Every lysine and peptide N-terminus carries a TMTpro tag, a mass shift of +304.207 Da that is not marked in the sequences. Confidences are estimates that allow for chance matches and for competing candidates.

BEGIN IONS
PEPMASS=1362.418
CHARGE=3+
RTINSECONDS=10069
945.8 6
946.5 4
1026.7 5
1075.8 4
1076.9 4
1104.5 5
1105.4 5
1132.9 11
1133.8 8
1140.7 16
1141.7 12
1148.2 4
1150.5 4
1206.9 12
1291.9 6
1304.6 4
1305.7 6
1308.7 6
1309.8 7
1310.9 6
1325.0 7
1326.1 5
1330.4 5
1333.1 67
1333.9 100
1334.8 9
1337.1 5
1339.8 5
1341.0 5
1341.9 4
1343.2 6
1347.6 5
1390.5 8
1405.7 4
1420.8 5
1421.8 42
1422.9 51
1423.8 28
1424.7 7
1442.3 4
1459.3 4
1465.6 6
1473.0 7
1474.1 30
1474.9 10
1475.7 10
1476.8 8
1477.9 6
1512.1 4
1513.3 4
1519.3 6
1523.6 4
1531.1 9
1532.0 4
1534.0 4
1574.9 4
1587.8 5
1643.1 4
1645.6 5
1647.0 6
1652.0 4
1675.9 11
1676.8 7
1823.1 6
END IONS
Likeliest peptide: GNPVLQLNPALPGVFGGPYPFGIDPIWNIATNK, 90%
Chemical formula: C181[13C]14H296N42[15N]4O49 | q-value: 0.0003 | From protein: V-type proton ATPase 116 kDa subunit a 1 (ATP6V0A1, Q93050) | Location: 496-528 | Precursor neutral mass: 4084.232 Da | Stretches of unproven order: G1-L7, P9-A10, P12-F15, P18-I26, W27-K33
Assigned peaks: y6-H2O 946.5, b7 1026.7, y16^2 1075.8, y18^2 1132.9, b8 1140.7, b8 M+1 1141.7, y7 1150.5, b10 1308.7, y22^2 1333.1, b11 1421.8

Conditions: Sample species: Homo sapiens. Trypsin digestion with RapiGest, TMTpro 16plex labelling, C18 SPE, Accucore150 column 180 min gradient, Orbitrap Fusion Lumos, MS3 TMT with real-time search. Recorded for this sample: strain: HEK293T; material: cultured cells; extract: AHA-labelled newly synthesized proteins, streptavidin enrichment. Digestion of the proteins employed trypsin. Fragmentation was carried out by CID, with Orbitrap Fusion Lumos as the instrument. Low-resolution MS/MS; allow 0.5 m/z on fragment masses.